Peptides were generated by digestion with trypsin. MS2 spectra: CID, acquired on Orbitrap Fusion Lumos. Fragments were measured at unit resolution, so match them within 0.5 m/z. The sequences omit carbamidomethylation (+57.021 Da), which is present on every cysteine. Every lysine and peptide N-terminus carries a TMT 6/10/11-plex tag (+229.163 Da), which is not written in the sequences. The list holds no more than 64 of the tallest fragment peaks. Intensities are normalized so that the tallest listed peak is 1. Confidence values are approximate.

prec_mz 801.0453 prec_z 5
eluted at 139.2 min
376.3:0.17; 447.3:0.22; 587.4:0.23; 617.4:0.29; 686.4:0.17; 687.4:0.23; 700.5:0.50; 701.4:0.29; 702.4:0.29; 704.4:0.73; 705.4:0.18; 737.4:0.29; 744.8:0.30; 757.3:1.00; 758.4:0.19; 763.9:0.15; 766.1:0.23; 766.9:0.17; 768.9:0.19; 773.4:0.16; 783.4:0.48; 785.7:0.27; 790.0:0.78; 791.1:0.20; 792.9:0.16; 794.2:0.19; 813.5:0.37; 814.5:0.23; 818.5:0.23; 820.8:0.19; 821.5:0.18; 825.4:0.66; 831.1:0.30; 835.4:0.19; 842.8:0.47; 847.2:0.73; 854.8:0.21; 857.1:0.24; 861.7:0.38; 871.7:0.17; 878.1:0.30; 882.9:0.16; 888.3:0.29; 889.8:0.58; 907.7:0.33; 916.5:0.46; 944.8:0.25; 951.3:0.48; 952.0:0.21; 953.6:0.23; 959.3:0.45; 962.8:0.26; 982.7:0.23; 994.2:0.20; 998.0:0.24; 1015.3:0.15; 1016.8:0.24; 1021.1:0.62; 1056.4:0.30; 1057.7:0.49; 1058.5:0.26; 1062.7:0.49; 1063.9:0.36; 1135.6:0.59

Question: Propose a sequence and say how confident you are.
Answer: LEDLLQDAQDEKEQLNEYKGHLSGLAK (confidence 0.99)

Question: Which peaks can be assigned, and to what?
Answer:
376.3 y1
447.3 y2
587.4 b3
617.4 y4
686.4 y5-H2O
687.4 y5-NH3
700.5 b4
701.4 b4 iso1
704.4 y5
705.4 y5 iso1
813.5 b5
814.5 b5 iso1
831.1 y11^2+
878.1 y17^3+
916.5 y18^3+
944.8 y13^2+
1021.1 y21^3+
1057.7 b14^2+

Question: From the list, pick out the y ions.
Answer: y1, y2, y4, y5, y11, y13, y17, y18 and y21.

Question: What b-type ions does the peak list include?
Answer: b3, b4, b5 and b14.

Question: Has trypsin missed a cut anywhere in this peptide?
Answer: 2, C-terminal to K12 and K19.

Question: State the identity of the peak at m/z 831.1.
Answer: m/z 831.1 = y11^2+; the last 11 residues (EYKGHLSGLAK), charge 2+.